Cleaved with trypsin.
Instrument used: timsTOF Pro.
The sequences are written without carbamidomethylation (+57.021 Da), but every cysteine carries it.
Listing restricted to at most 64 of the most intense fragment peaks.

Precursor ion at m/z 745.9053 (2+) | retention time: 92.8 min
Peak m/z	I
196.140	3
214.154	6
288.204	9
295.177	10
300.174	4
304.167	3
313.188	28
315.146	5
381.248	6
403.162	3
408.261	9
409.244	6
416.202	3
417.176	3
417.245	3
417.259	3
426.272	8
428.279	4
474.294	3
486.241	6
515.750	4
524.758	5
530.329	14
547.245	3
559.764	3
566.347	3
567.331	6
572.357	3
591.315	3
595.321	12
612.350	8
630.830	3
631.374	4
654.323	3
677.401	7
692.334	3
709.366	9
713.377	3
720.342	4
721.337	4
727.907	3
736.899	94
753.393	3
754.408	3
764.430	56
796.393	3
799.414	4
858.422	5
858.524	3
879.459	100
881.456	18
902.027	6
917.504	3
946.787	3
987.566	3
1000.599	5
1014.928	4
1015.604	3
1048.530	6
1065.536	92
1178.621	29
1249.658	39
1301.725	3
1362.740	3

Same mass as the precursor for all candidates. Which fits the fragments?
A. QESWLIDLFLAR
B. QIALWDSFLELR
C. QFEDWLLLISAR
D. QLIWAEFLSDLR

Answer: B
Matched b and y ion counts: 1 for A, 13 for B, 1 for C and 5 for D.

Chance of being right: 99%
Fragment matches:
879.459	y7
736.899	precursor-H2O++
1065.536	y8
764.430	y6
1249.658	y10
1178.621	y9
313.188	b3
530.329	y4
595.321	b5-NH3
295.177	b3-H2O
408.261	b4-H2O
709.366	b6-H2O
288.204	y2
426.272	b4
612.350	b5
677.401	y5
409.244	b4-NH3
214.154	a2
524.758	y8-NH3++
796.393	b7-H2O
417.245	y3
1362.740	y11